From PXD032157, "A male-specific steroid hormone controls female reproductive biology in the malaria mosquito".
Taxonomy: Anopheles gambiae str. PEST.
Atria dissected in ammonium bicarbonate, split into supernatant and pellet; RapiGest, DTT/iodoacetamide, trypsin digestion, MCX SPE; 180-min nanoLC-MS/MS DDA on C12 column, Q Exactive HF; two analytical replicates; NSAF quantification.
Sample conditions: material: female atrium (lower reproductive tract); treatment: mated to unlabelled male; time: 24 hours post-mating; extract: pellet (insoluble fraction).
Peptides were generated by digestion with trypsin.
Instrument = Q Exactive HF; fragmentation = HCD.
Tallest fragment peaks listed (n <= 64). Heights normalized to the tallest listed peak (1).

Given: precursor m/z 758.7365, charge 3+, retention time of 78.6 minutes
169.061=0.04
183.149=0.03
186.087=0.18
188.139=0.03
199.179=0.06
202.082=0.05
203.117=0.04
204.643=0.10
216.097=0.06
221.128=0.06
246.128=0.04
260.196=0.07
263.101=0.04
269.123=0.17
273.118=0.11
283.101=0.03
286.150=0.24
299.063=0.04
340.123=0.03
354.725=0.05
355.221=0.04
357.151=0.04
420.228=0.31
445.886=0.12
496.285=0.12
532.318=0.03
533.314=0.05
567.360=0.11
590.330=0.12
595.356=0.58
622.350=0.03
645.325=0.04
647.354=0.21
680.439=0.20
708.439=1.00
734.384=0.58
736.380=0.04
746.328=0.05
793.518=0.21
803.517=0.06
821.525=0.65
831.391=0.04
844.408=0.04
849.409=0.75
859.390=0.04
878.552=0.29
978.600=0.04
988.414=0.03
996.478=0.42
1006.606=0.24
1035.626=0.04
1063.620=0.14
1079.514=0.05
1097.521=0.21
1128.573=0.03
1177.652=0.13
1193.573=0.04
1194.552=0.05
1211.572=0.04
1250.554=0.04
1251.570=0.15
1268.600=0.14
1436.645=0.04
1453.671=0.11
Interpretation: ERPIVLIGQGNTFDSGGLC(+57.02)LK
Estimated probability: 0.99
Molecular formula: C99H164N28O31S
Precursor error: +1.7 ppm
Cleavages seen: 17 of 20
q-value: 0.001
Order taken from the database: E1-R2, P3-I4, L20-K21
What each peak is: internal GQ 186.087, internal SGG 202.082, internal NT 216.097, y2 260.196, internal FD 263.101, b2-NH3 269.123, internal GNT 273.118, b2 286.150, b6(2+) 354.725, internal GQGN 357.151, y3 420.228, b4 496.285, b10(2+) 532.318, y4 533.314, a5 567.360, y5 590.330, b5 595.356, y6 647.354, a6 680.439, b6 708.439, y7 734.384, b7-H2O 803.517, b7 821.525, y8-H2O 831.391, y8 849.409, b8 878.552, y9 996.478, b9 1006.606, a10 1035.626, b10 1063.620, y10-H2O 1079.514, y10 1097.521, b11 1177.652, y11-H2O 1193.573, y11-NH3 1194.552, y11 1211.572, y12-NH3 1251.570, y12 1268.600, y14-NH3 1436.645, y14 1453.671